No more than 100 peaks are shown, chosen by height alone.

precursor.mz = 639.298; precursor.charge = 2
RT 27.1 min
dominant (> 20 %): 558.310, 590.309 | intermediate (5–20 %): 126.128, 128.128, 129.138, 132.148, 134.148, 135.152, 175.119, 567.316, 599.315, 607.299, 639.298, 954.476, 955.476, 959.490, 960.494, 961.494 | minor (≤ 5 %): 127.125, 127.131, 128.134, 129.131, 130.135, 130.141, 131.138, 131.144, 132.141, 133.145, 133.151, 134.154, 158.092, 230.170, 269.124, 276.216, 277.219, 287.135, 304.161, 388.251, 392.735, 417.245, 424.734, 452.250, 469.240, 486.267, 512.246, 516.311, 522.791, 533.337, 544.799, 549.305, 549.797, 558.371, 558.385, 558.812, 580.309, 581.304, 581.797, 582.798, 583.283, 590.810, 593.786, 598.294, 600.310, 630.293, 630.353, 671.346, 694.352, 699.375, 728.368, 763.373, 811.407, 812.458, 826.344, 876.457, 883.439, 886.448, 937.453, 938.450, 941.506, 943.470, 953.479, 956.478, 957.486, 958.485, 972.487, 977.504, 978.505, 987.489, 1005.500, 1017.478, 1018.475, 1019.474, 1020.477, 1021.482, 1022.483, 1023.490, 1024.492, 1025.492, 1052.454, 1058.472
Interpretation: (tmtpro)-M(ox)GANS(ph)LER (confidence 0.99)
Modified residues: a TMTpro tag on the N-terminus, oxidation on M1 and phosphorylation on S5
Formula: C42[13C]7H86N13[15N]2O20PS
Monoisotopic mass: 1276.5807 Da
Intensity explained: 47%
Backbone bonds with an ion: 6 of 7
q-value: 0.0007
Protein's organism: Homo sapiens
Measured neutral mass: 1276.581 Da
Order not shown by the fragments: G2-A3
Fragment assignments:
126.13 tag reporter
127.13 tag reporter
127.13 tag reporter
128.13 tag reporter
128.13 tag reporter
129.13 tag reporter
129.14 tag reporter
130.14 tag reporter
130.14 tag reporter
131.14 tag reporter
131.14 tag reporter
132.14 tag reporter
132.15 tag reporter
133.15 tag reporter
133.15 tag reporter
134.15 tag reporter
134.15 tag reporter
135.15 tag reporter
158.09 y1-NH3
175.12 y1
287.14 y2-NH3
304.16 y2
417.25 y3
452.25 b1
486.27 y4-H3PO4
516.31 b3-CH4SO
580.31 b3
590.31 parent-H3PO4^2+
590.81 parent-H3PO4^2+ 13C
600.31 y5-H3PO4
607.30 parent-CH4SO^2+
630.29 parent-H2O^2+
630.35 b4-CH4SO
639.30 parent^2+
671.35 y6-H3PO4
694.35 b4
728.37 y7-H3PO4
763.37 b5-H3PO4
826.34 y7
876.46 b6-H3PO4
1005.50 b7-H3PO4

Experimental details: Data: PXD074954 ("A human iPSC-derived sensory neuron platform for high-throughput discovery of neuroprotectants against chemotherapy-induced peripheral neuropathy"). Source organism: Homo sapiens. Sample details: run type: fraction series; extract: Fe-NTA phosphopeptide enrichment; fraction: 11. Proteolytic enzyme: trypsin. Fragmentation was carried out by HCD, with Orbitrap Ascend as the instrument.